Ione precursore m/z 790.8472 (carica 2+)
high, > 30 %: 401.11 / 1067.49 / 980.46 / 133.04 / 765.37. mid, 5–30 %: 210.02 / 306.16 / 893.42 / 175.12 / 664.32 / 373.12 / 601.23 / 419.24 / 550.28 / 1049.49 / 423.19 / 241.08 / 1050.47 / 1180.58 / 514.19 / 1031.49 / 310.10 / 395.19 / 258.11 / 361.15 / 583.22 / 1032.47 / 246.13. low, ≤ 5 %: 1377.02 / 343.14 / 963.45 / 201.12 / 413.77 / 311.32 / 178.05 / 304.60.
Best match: (-17.03)-QEC(+57.02)LSSQTNMLMR
Match confidence: firm, 99%
Matched intensity: 83%
Backbone bonds with an ion: 11 of 12
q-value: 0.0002
Neutral mass: 1579.680 Da
Order not fixed by the main ion series: Q1-E2
Peaks accounted for: 133.04 [imm C(cam)], 175.12 [y1], 201.12 [internal-LS], 241.08 [b2], 306.16 [y2], 343.14 [internal-C(+57.02)LS-H2O], 361.15 [internal-C(+57.02)LS], 373.12 [a3], 401.11 [b3], 419.24 [y3], 514.19 [b4], 550.28 [y4], 583.22 [b5-H2O], 601.23 [b5], 664.32 [y5], 765.37 [y6], 893.42 [y7], 980.46 [y8], 1049.49 [y9-H2O], 1050.47 [y9-NH3], 1067.49 [y9], 1180.58 [y10]

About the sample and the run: Organisms in this study: Leishmania tarentolae and Trypanosoma cruzi cruzi. Enzyme used for proteolysis: trypsin. The instrument used was Q Exactive.